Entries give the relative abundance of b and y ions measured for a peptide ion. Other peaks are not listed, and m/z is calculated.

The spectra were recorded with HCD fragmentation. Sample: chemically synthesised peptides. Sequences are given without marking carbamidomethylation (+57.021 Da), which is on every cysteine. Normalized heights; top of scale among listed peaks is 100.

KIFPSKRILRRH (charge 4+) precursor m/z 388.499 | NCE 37
156.077[54] = y1;
242.186[4] = b2;
312.178[12] = y2;
326.886[3] = y7 3+;
347.727[2] = y5 2+;
388.247[73] = y9 3+;
389.255[2] = b3;
437.270[48] = y10 3+;
474.965[11] = y11 3+;
489.825[11] = y7 2+;
533.341[19] = y8 2+;
581.868[100] = y9 2+;
655.402[25] = y10 2+;
694.447[4] = y5

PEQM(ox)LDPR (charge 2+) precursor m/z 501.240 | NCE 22
175.119[1] = y1;
227.103[3] = b2;
272.172[100] = y2;
355.161[2] = b3;
387.199[1] = y3;
388.192[1] = y6 2+;
452.713[1] = y7 2+;
500.283[1] = y4;
502.197[2] = b4;
615.281[1] = b5;
647.318[1] = y5;
730.308[81] = b6;
775.377[3] = y6;
904.419[1] = y7

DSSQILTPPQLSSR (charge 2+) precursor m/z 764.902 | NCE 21
175.119[1] = y1;
203.066[1] = b2;
262.151[1] = y2;
290.098[1] = b3;
349.183[3] = y3;
392.719[1] = y7 2+;
418.157[13] = b4;
443.243[1] = y8 2+;
462.267[1] = y4;
531.241[25] = b5;
556.327[1] = y10 2+;
590.326[1] = y5;
620.356[2] = y11 2+;
644.325[19] = b6;
663.872[1] = y12 2+;
687.378[2] = y6;
707.388[1] = y13 2+;
745.373[37] = b7;
784.431[100] = y7;
842.425[1] = b8;
885.479[40] = y8;
998.563[32] = y9;
1067.537[1] = b10;
1111.647[7] = y10;
1180.621[1] = b11;
1239.706[1] = y11;
1267.653[1] = b12;
1354.685[1] = b13

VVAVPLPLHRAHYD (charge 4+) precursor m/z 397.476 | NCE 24
134.045[2] = y1;
199.144[6] = b2;
270.181[16] = b3;
297.108[5] = y2;
336.839[9] = y8 3+;
369.250[25] = b4;
399.686[10] = y6 2+;
406.884[9] = y10 3+;
434.167[1] = y3;
456.228[7] = y7 2+;
466.302[12] = b5;
504.754[100] = y8 2+;
561.296[4] = y9 2+;
609.823[13] = y10 2+;
659.357[1] = y11 2+;
661.305[2] = y5;
694.875[1] = y12 2+;
798.364[8] = y6;
911.448[2] = y7;
1008.501[3] = y8

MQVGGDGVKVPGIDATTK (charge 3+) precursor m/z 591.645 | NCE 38
147.113[20] = y1;
248.160[24] = y2;
260.106[54] = b2;
349.208[12] = y3;
359.175[7] = b3;
401.719[13] = y8 2+;
420.245[18] = y4;
451.253[1] = y9 2+;
486.253[2] = b10 2+;
535.272[12] = y5;
648.356[5] = y6;
705.378[12] = y7;
707.880[9] = y15 2+;
757.415[7] = y16 2+;
802.430[100] = y8;
901.499[15] = y9;
971.498[2] = b10;
1029.594[8] = y10;
1414.754[1] = y15